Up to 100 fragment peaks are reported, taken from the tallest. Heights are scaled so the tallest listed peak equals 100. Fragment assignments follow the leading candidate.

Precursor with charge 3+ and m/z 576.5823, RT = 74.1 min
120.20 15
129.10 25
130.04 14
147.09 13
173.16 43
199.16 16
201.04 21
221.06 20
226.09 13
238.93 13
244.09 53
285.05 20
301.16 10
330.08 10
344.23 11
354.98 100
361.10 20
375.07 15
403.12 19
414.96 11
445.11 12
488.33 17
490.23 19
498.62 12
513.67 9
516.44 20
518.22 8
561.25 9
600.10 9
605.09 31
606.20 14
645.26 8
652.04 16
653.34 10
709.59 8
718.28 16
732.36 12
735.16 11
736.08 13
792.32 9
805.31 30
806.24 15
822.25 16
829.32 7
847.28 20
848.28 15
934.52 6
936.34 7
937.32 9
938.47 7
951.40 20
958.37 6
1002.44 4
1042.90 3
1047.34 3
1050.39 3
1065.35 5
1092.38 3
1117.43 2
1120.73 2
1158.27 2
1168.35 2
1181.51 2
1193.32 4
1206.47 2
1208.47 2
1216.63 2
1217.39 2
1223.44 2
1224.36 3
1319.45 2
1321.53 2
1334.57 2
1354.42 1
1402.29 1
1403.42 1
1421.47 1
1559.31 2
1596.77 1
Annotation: y2 361.10; y3 490.23; y4 605.09; y5 718.28; y6 805.31; y6 2+ 403.12; y7 936.34; y8 1065.35; y9 1193.32; b2 244.09; b3 301.16; b7 792.32; y8-H2O 1047.34; b2-H2O 226.09; b5-NH3 518.22; b6-H2O 645.26; F immonium 120.20; y4 isotope 606.20; y6 isotope 806.24
Peptide: NEGFSQEMSLDEWR (prob. 0.99)
Mods: none; Error: -0.4 ppm; Explained intensity: 32%

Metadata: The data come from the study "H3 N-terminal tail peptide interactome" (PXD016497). The sample derives from Xenopus laevis. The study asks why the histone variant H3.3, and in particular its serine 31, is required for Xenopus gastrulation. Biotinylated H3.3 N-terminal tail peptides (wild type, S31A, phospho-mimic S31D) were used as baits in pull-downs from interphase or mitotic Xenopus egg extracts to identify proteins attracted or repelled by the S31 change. Recorded for this sample: material: egg extract; extract: biotinylated H3.3 N-terminal tail peptide pull-down, streptavidin beads. Protein digestion was performed with trypsin. These are HCD spectra acquired on Orbitrap Fusion. Expect fragment mass errors of up to 0.5 m/z.